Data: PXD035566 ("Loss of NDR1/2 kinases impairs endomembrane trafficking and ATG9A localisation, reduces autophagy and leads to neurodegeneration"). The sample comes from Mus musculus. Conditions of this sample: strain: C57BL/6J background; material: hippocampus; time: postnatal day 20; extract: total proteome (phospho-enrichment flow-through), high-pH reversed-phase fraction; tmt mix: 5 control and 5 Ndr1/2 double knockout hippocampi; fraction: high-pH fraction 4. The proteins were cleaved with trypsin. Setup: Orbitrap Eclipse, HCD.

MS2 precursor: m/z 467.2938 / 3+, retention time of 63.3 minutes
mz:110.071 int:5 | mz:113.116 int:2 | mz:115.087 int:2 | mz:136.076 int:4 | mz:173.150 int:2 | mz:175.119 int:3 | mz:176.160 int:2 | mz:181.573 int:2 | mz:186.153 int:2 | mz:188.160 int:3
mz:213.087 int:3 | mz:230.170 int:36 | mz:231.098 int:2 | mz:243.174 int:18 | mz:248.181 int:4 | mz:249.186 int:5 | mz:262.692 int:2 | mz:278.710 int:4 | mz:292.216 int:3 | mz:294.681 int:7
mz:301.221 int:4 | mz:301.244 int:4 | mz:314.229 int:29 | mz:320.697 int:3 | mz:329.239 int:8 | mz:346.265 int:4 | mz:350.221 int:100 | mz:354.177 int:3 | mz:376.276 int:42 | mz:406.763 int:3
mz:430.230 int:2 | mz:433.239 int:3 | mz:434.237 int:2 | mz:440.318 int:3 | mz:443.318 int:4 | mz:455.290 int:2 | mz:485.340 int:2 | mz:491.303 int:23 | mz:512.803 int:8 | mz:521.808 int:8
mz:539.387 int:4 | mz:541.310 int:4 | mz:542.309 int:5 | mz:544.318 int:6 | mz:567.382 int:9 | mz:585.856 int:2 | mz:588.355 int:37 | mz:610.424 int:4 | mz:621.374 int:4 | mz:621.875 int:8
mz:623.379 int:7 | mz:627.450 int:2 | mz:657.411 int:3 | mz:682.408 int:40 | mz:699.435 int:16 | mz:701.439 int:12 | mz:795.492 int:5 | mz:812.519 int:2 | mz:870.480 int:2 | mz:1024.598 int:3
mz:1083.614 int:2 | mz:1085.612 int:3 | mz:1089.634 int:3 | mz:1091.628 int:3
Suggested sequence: [+229.1629]-VRVDLPDK[+229.1629] (prob. 99%)
Modified residues: a TMT 6/10/11-plex tag on the N-terminus and a TMT 6/10/11-plex tag on K8 | Elemental formula: C57[13C]8H112N14[15N]2O17 | Matched intensity: 69% | Backbone bonds with an ion: 6 of 7 | Protein: Ubiquitin-conjugating enzyme E2 H (Ube2h, P62257) | Residues the ladder does not order: V3-D4
Fragment assignments: 213.087 -> internal PD | 230.170 -> intact tag | 243.174 -> b2^2 | 294.681 -> y3^2 | 301.244 -> a1 | 329.239 -> b1 | 350.221 -> b4^2 | 376.276 -> y1 | 406.763 -> b5^2 | 455.290 -> b6^2 | 485.340 -> b2 | 491.303 -> y2 | 512.803 -> b7^2 | 567.382 -> b3-NH3 | 588.355 -> y3 | 682.408 -> b4-NH3 | 699.435 -> b4 | 701.439 -> y4 | 795.492 -> b5-NH3 | 812.519 -> b5 | 1024.598 -> b7